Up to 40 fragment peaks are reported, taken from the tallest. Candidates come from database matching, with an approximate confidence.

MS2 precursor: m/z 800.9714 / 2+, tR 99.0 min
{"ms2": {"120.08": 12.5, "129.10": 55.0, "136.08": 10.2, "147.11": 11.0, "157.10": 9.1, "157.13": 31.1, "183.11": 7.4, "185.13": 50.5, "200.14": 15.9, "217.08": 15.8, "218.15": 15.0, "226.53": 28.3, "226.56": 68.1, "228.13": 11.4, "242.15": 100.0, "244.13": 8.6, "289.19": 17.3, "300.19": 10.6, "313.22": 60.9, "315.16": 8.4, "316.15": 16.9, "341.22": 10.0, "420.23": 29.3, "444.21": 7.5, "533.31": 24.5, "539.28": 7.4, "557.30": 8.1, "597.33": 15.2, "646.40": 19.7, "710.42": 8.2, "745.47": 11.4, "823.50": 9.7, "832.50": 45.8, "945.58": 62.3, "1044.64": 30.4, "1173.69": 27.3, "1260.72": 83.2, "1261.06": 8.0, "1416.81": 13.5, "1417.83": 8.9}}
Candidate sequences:
* LAGVSEVLSVLLMAAK 0.99
Modified residues: none | Chemical formula: C72H129N17O21S | Monoisotopic mass: 1599.9270 Da | Bonds covered: 14 of 15 | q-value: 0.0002 | Observed mass: 1599.928 Da
Assignments: b(3) 242.15 | y(12) 1260.72 | y(9) 945.58 | a(4) 313.22 | y(1)-18 129.10 | b(2) 185.13 | y(8) 832.50 | a(2) 157.13 | y(10) 1044.64 | y(4) 420.23 | y(11) 1173.69 | y(5) 533.31 | y(6) 646.40 | y(3) 289.19 | int VSE 316.15 | y(2)-18 200.14 | int SE 217.08 | y(2) 218.15 | y(14) 1416.81 | y(7) 745.47 | int AGV 228.13 | y(1) 147.11 | int VLS 300.19 | b(4) 341.22 | int GV 157.10 | int GVS 244.13 | int AGVS 315.16 | b(6)-18 539.28

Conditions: Sample source (organism): Fomitopsis pinicola. enzyme=trypsin. These spectra were measured on Orbitrap Exploris 480.